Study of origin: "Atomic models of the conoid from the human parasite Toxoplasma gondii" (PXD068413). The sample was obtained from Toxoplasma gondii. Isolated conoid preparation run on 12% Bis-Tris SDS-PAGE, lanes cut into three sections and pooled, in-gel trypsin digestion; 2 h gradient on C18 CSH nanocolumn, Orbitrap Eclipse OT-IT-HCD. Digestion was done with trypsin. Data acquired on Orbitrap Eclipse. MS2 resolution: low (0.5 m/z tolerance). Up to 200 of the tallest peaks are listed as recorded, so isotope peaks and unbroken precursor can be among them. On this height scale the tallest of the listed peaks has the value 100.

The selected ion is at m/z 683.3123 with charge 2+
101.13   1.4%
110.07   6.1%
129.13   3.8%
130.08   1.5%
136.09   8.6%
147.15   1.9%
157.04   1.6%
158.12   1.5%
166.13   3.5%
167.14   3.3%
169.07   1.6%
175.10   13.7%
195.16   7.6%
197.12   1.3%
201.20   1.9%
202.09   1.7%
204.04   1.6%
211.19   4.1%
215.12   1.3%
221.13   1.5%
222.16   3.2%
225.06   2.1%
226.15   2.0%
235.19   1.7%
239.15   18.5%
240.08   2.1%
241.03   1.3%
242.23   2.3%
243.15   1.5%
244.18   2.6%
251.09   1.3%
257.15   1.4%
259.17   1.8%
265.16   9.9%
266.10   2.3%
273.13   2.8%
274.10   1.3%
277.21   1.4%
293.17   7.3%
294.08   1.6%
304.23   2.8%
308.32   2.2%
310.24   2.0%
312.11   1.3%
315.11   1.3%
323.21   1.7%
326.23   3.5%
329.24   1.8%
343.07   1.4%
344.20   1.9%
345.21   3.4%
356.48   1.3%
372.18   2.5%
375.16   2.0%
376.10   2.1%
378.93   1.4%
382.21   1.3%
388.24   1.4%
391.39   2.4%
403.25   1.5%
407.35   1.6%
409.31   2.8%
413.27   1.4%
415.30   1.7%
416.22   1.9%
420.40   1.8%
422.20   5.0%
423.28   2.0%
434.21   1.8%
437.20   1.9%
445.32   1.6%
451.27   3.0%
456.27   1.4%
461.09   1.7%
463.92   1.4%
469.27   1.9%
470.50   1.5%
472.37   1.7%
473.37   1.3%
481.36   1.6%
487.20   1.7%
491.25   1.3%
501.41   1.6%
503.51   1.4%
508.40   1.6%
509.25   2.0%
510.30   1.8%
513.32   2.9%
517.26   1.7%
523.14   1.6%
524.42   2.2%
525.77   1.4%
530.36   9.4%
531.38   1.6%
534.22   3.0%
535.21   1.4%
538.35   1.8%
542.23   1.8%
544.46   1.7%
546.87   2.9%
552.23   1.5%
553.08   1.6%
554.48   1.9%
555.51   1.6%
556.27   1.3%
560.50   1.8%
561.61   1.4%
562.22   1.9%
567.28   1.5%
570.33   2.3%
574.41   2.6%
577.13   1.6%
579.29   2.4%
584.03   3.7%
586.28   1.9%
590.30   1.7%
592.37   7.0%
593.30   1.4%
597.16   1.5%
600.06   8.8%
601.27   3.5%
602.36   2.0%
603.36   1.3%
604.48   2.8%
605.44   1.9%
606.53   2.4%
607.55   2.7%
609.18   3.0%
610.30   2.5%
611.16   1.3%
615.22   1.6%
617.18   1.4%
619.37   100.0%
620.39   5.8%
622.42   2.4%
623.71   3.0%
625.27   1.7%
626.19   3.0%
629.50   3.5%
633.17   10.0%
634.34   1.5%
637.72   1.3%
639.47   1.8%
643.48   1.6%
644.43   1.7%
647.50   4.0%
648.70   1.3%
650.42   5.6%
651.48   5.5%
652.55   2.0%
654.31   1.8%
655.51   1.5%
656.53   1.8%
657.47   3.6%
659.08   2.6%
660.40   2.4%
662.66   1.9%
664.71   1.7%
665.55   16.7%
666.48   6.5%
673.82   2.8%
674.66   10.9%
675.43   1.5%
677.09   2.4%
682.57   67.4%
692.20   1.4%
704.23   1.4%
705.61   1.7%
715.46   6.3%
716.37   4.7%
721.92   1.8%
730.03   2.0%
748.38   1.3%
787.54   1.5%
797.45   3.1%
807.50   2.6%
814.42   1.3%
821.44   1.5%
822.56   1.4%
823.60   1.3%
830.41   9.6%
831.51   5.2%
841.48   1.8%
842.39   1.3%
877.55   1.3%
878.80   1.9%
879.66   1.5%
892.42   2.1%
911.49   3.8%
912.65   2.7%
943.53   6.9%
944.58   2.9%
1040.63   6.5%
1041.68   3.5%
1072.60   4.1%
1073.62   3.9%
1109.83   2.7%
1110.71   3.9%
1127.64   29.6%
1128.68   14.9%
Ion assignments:
175.10,y1
304.23,y2
451.27,y3
579.29,y4
650.42,y5
797.45,y6
911.49,y7
1040.63,y8
1127.64,y9
633.17,y10++
239.15,b2
326.23,b3
211.19,a2
674.66,precursor-H2O++
110.07,imm H
912.65,y7 M+1
1041.68,y8 M+1
1128.68,y9 M+1
Call: THSENFAQFER - high, 99%
Elemental formula: C59H84N18O20 | Error: -0.6 ppm | Matched intensity: 19% | Bond coverage: 10 of 10 | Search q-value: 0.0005 | Protein match: Ycf24 family protein, putative (TGME49_300650, S8ETV8) | Measured neutral mass: 1364.610 Da | Order not fixed by the main ion series: none